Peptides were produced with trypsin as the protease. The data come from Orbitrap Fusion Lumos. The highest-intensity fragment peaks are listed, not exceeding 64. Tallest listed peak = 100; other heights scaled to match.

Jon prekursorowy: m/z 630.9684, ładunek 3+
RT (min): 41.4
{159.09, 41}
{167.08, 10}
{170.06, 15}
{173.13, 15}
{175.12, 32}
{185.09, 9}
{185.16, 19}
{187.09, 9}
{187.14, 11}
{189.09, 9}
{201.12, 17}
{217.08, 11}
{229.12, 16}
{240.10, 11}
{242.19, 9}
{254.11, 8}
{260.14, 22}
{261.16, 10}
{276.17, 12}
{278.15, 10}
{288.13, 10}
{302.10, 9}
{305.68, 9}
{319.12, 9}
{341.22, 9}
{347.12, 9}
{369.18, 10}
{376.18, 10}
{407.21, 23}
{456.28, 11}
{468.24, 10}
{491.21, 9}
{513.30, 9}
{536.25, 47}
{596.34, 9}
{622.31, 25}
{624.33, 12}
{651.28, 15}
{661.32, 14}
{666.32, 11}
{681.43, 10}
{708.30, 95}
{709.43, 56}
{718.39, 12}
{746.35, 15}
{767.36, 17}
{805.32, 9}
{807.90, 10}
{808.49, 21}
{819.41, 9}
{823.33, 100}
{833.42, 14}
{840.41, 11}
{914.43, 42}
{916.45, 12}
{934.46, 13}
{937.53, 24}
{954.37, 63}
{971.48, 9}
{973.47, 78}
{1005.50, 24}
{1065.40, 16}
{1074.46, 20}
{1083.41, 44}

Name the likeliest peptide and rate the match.
IKVDGPVVEMDGDEMTR - 0.99

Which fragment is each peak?
y1 175.12 | y2 276.17 | y3 407.21 | y4 536.25 | y5 651.28 | y6 708.30 | y7 823.33 | y8 954.37 | y9 1083.41 | b2 242.19 | b4 456.28 | b5 513.30 | b6^2 305.68 | b7 709.43 | b8 808.49 | b9 937.53 | y7-H2O 805.32 | y9-H2O 1065.40 | a7 681.43 | internal-VE-CO 201.12 | internal-VE 229.12 | internal-GDE 302.10 | internal-VDGP 369.18